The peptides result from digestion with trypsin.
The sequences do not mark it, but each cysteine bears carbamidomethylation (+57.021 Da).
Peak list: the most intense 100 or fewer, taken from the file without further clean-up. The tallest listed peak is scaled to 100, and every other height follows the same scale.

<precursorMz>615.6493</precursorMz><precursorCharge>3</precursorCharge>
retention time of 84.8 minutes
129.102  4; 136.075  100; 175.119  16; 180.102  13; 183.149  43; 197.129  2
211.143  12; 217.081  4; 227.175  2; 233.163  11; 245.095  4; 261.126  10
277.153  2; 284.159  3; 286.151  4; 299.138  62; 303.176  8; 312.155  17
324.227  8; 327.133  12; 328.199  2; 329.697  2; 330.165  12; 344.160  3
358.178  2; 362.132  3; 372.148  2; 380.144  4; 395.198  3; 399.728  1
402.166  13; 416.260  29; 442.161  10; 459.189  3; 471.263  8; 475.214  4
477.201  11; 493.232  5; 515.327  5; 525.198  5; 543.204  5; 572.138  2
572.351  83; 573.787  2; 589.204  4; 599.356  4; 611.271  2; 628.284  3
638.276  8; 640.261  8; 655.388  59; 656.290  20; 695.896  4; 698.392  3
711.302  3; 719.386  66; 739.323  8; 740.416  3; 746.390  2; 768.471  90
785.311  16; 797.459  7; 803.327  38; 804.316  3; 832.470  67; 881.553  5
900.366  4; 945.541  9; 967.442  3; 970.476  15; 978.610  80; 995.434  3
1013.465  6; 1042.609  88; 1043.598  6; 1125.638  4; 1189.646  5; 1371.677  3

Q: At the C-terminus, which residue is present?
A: R = arginine.

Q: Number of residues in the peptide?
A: It contains 15 residues.

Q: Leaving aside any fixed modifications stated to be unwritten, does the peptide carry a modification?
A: Yes, it is modified: oxidation on M6 and oxidation on M10.

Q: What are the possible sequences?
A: YYDTLM[+15.9949]PLLM[+15.9949]GVLQR [high]

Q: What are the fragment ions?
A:
| m/z | ion |
|---|---|
| 175.12 | y1+ |
| 303.18 | y2+ |
| 416.26 | y3+ |
| 515.33 | y4+ |
| 572.35 | y5+ |
| 719.39 | y6+ |
| 832.47 | y7+ |
| 945.54 | y8+ |
| 1042.61 | y9+ |
| 1189.65 | y10+ |
| 327.13 | b2+ |
| 442.16 | b3+ |
| 543.20 | b4+ |
| 656.29 | b5+ |
| 803.33 | b6+ |
| 900.37 | b7+ |
| 1013.47 | b8+ |
| 286.15 | y2-NH3+ |
| 655.39 | y6-CH4SO+ |
| 768.47 | y7-CH4SO+ |
| 881.55 | y8-CH4SO+ |
| 978.61 | y9-CH4SO+ |
| 1125.64 | y10-CH4SO+ |
| 525.20 | b4-H2O+ |
| 638.28 | b5-H2O+ |
| 739.32 | b6-CH4SO+ |
| 785.31 | b6-H2O+ |
| 299.14 | a2+ |
| 183.15 | internal PL-CO |
| 211.14 | internal PL |
| 217.08 | internal DT |
| 227.18 | internal LL |
| 245.10 | internal M[+15.9949]P |
| 261.13 | internal LM[+15.9949] |
| 312.16 | internal DTL-H2O |
| 324.23 | internal PLL |
| 330.17 | internal DTL |
| 358.18 | internal LM[+15.9949]P |
| 362.13 | internal YDT-H2O |
| 380.14 | internal YDT |
| 471.26 | internal LM[+15.9949]PL |
| 477.20 | internal DTLM[+15.9949] |
| 493.23 | internal YDTL |
| 136.08 | immonium Y |